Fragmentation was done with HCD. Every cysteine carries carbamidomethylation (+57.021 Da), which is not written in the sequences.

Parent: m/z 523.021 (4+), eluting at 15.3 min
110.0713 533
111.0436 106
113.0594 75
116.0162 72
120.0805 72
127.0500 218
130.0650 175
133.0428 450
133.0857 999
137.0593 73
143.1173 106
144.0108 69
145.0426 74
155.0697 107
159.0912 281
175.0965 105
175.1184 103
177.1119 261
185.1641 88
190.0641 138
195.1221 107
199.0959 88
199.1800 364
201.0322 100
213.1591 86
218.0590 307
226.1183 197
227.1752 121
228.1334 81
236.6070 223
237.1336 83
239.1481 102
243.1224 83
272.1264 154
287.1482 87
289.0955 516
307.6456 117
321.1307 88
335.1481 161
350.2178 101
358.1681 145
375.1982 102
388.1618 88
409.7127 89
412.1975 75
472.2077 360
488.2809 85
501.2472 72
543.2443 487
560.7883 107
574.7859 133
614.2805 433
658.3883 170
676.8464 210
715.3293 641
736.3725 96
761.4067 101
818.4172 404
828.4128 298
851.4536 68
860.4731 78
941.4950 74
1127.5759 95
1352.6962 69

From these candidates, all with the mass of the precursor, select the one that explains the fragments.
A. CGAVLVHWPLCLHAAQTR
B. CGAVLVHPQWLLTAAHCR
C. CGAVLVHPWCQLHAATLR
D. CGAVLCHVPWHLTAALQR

Answer: B, CGAVLVHPQWLLTAAHCR.

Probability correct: 0.99
Peak assignments:
175.1184	y1
335.1481	y2
472.2077	y3
236.6070	y3++
543.2443	y4
272.1264	y4++
614.2805	y5
307.6456	y5++
715.3293	y6
358.1681	y6++
828.4128	y7
941.4950	y8
1127.5759	y9
1352.6962	y11
676.8464	y11++
851.4536	y14++
218.0590	b2
289.0955	b3
388.1618	b4
501.2472	b5
574.7859	b10++
736.3725	y12-H2O++
133.0428	a1
190.0641	a2
185.1641	internal-VL-CO
199.1800	internal-LL-CO
213.1591	internal-VL
226.1183	internal-PQ
227.1752	internal-LL
228.1334	internal-GAV
237.1336	internal-VH
350.2178	internal-LVH
412.1975	internal-PQW
110.0713	immonium H
159.0912	immonium W